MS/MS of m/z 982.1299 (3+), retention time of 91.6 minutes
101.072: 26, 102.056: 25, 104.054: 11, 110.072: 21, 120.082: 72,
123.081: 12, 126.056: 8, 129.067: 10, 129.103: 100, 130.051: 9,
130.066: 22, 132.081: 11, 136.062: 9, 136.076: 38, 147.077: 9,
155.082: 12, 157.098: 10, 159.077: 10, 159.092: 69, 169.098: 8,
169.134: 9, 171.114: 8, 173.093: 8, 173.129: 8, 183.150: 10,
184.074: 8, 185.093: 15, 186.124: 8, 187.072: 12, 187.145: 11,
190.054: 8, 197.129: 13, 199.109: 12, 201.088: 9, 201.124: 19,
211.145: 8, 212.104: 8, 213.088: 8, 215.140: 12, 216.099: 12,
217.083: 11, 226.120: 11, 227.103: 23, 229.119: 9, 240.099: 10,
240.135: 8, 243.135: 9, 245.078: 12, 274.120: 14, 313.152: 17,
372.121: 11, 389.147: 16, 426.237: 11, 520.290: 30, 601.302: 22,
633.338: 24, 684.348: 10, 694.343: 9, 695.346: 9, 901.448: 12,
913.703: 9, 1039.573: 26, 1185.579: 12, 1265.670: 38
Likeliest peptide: WSDWSDSDQIKEAMPEPFEHLLQR - low
Measured neutral mass: 2943.368 Da
Annotated peaks: 101.07 (imm Q); 102.06 (imm E); 104.05 (imm M); 110.07 (imm H); 120.08 (imm F); 159.09 (imm W); 274.12 (b2); 389.15 (b3); 520.29 (y8 2+); 633.34 (y10 2+); 1039.57 (y8); 1185.58 (y20 2+); 1265.67 (y10)

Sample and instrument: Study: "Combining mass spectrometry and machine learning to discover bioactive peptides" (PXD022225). Sample organism: Mus musculus. Peptidome map of seven metabolically active mouse tissues (liver, muscle, ileum, brain, pancreas, epididymal and subcutaneous fat) from four diabetes-research mouse groups: leptin receptor-deficient db/db versus db/+ on C57BL/KS, and C57BL/6J on low-fat versus high-fat diet, with 12 animals per group. The data were used to train a machine learning model that ranks candidate bioactive peptides, some of which were then tested for function. Which protease was used? None; the peptides were measured undigested. Method used for fragmentation: HCD.